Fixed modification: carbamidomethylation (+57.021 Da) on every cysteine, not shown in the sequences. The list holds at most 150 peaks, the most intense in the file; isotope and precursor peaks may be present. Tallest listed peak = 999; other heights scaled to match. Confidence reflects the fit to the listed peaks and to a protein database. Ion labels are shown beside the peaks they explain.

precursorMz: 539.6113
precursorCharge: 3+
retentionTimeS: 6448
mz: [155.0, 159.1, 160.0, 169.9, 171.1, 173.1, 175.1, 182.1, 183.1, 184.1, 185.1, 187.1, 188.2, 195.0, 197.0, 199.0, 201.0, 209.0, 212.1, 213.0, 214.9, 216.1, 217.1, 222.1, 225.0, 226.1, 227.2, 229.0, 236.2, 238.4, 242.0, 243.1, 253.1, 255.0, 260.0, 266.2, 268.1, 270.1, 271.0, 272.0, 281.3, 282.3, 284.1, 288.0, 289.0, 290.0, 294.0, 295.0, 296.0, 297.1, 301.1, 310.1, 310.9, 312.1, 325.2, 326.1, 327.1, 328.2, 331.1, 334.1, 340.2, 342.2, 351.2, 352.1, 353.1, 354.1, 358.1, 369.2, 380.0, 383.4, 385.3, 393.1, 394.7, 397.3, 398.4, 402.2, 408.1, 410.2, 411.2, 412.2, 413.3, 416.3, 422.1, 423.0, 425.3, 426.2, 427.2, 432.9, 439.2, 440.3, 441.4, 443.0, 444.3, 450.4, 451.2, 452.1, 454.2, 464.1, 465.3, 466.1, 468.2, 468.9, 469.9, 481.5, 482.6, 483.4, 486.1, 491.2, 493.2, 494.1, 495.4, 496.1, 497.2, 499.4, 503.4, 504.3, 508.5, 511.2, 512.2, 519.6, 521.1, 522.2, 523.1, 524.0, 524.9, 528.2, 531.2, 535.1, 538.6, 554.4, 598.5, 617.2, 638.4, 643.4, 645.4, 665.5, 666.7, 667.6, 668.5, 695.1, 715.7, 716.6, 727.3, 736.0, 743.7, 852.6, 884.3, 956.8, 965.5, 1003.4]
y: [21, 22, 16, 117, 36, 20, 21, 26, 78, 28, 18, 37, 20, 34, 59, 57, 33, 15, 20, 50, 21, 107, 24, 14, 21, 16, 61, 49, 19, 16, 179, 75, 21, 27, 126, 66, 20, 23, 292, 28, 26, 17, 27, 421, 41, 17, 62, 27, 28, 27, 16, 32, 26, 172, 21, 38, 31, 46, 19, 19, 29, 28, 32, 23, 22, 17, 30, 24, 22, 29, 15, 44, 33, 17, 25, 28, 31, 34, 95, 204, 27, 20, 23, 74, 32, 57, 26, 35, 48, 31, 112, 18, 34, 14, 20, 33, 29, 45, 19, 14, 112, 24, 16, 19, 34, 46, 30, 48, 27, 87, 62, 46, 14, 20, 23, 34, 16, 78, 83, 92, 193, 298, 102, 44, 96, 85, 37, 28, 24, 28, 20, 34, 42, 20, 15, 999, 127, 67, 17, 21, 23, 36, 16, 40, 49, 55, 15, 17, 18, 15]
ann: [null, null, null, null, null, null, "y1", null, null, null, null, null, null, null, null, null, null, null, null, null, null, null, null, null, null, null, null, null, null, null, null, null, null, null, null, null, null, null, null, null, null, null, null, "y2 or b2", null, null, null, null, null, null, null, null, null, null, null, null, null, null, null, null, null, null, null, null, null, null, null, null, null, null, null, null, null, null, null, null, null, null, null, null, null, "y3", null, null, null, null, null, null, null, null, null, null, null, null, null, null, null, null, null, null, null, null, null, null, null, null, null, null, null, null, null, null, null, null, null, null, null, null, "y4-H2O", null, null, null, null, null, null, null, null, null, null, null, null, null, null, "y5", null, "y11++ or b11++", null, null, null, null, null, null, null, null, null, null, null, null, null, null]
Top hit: WTPDDEMVLNKLR
Assignment confidence: likely, 80%
Neutral mass: 1615.812 Da

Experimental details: Material from Escherichia coli was analysed. The study compares the proteome of Escherichia coli in exponential growth in LB with cells that were suddenly shifted to carbon-free M9 salts for 4 hours. Each condition has two biological replicates, analysed label-free. Experimental condition: material: cells. Digestion protease: trypsin. Fragment spectra were generated by CID and measured on LTQ Orbitrap Elite. Fragment tolerance: 0.5 m/z.